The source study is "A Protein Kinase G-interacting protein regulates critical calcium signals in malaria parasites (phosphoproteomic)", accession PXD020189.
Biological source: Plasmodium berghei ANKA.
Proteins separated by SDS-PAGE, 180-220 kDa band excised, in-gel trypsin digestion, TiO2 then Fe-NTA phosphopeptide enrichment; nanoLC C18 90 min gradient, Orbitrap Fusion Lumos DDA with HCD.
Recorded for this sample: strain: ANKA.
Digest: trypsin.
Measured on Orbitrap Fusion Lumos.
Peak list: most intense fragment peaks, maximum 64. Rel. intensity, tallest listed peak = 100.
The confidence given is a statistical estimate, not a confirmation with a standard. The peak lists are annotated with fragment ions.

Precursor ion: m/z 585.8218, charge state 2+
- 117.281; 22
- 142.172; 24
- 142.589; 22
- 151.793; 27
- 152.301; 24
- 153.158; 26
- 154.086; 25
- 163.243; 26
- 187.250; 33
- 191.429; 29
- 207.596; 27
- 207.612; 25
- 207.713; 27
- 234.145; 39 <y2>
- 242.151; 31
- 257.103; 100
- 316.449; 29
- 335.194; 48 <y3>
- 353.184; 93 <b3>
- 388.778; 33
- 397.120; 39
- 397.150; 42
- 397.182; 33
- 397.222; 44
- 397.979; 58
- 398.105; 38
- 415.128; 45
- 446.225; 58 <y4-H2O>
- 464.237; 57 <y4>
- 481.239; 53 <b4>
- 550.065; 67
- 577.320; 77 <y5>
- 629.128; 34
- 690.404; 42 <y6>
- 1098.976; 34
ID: (-17.03)-QLQQLIETSK
Assignment confidence: 0.99
Precursor mass error: -0.1 ppm
Explained intensity: 33%
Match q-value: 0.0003
Source protein: Kinesin-like protein KIN-8B (PBANKA_0202700, A0A509AB64)
Taxon: Plasmodium berghei
Residues the ladder does not order: Q1-Q3, S9-K10